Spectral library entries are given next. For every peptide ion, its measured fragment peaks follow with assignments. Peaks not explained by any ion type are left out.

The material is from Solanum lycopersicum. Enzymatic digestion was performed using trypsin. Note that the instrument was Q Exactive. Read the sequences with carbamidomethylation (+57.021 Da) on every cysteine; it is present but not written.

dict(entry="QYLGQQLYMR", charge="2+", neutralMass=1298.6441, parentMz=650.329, mz_array=[136.076, 171.113, 175.119, 186.088, 264.134, 274.120, 275.101, 292.129, 299.171, 306.160, 314.145, 387.204, 388.184, 405.214, 427.228, 452.201, 469.224, 582.306, 641.324, 693.339, 700.347, 701.329, 710.364, 821.396, 838.424, 878.417, 895.445, 1008.528, 1171.592], intensity_array=[438, 50, 243, 55, 347, 268, 30, 128, 57, 114, 50, 64, 95, 74, 31, 26, 240, 214, 370, 79, 52, 31, 355, 52, 145, 132, 999, 850, 86], label=["immonium Y", "int LG", "y1", "int GQ", "a2", "b2-H2O", "b2-NH3", "b2", "int LGQ", "y2", "int GQQ", "b3-H2O", "b3-NH3", "b3", "int LGQQ", "y3-NH3", "y3", "y4", "precursor-H2O++", "y5-NH3", "b6-H2O", "b6-NH3", "y5", "y6-NH3", "y6", "y7-NH3", "y7", "y8", "y9"])
Estimated confidence: near certain, 99%

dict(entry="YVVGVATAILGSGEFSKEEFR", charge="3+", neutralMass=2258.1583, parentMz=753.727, mz_array=[120.081, 136.076, 157.133, 171.112, 175.119, 185.128, 226.118, 235.108, 235.144, 244.130, 256.166, 263.139, 322.187, 357.212, 636.800, 693.340, 795.414, 949.495, 999.022, 1128.538, 1215.570, 1272.581, 1385.681, 1498.763], intensity_array=[403, 981, 50, 68, 117, 83, 99, 104, 999, 58, 78, 533, 86, 79, 72, 217, 101, 78, 203, 227, 218, 691, 621, 101], label=["immonium F", "immonium Y", "int AI-CO", "int VA", "y1", "int AI", "y3++", "int FS", "a2", "int ATA", "int VVG", "b2", "y2", "int ATAI", "y11++", "y12++", "y6", "y18++", "y19++", "y9", "y10", "y11", "y12", "y13"])
Estimated confidence: near certain, 99%